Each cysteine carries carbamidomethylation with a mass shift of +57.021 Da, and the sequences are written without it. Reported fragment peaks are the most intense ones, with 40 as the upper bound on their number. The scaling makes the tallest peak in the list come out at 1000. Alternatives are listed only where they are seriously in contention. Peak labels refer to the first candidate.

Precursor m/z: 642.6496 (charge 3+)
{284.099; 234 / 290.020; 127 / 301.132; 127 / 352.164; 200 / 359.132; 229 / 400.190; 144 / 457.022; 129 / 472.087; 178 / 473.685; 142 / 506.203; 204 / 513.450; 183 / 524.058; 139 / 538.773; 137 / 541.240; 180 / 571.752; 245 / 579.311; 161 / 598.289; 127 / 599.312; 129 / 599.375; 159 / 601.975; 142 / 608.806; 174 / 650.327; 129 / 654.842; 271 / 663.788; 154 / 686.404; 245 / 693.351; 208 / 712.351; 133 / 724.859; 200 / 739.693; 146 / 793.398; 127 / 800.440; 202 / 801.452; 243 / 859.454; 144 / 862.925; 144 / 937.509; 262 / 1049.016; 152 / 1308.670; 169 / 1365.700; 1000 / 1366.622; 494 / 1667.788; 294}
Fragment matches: 599.375 = y5+; 686.404 = y6+; 800.440 = y7+; 937.509 = y8+; 1308.670 = y11+; 654.842 = y11++; 1365.700 = y12+; 301.132 = b2+; 284.099 = b2-NH3+
What it could be:
  WNIM[Oxidation]GLEEHNSPLELK (0.90)
Chemical formula: C85H132N22O27S | Calculated monoisotopic mass: 1924.9353 Da | Bonds covered: 7 of 15 | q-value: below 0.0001 | Residues whose order the peaks leave open: W1-N2, I3-M4, L6-E8, P12-K16

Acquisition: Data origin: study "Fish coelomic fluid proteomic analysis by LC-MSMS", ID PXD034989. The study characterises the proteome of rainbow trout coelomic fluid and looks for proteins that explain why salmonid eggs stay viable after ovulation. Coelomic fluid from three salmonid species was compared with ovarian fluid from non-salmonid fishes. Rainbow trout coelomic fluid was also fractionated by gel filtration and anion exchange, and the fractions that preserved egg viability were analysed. The protease used was trypsin. MS instrument: timsTOF Pro.